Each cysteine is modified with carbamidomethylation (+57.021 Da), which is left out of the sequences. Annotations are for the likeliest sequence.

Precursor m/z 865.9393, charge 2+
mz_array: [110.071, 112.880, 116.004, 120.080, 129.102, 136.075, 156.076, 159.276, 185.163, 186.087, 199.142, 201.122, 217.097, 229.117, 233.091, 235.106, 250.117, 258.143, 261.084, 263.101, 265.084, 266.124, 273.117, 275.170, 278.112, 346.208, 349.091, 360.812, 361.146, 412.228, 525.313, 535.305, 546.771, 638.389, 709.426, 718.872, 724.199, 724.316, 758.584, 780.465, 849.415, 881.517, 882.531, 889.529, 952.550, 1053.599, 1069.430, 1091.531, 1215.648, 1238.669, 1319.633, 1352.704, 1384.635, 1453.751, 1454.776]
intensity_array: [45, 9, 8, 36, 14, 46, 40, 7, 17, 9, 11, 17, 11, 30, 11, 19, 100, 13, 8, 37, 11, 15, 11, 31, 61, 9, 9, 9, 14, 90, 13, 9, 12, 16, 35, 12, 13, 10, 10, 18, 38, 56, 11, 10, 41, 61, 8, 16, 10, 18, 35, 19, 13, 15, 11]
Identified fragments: 275.170 y2 +QK, 412.228 y3 +H, 525.313 y4 +I, 638.389 y5 +L, 709.426 y6 +A, 780.465 y7 +A, 881.517 y8 +T, 952.550 y9 +A, 1053.599 y10 +T, 1238.669 y12 +GQ, 1352.704 y13 +N, 1453.751 y14 +T, 278.112 b2 +NY, 1319.633 b13, 129.102 y1-H2O, 258.143 y2-NH3, 718.872 y14-NH3(2+), 261.084 b2-NH3, 361.146 b3-H2O, 250.117 a2, 186.087 int GQ, 266.124 int HQ, 273.117 int TNG, 110.071 immonium H, 136.075 immonium Y
Shortlist: {"NYTNGQTATAALIHQK": "fairly confident, 90%"}
Formula: C74H119N23O25; Cleavages seen: 12 of 15; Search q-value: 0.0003; Source protein: 4-hydroxy-tetrahydrodipicolinate synthase (dapA, A0AAP4DIR2); Protein positions: 221-236; Residues the ladder does not order: N1-Y2, G5-Q6, Q15-K16

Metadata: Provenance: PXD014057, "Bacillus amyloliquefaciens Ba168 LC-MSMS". Sample species: Bacillus amyloliquefaciens. Sample conditions: strain: Ba168 (CGMCC 6462); material: culture supernatant proteins; medium: inorganic nitrogen medium (glucose, ammonium sulfate); time: 72 h; extract: ammonium sulfate precipitate, tryptic digest. Digestion enzyme: trypsin. The instrument used was Q Exactive.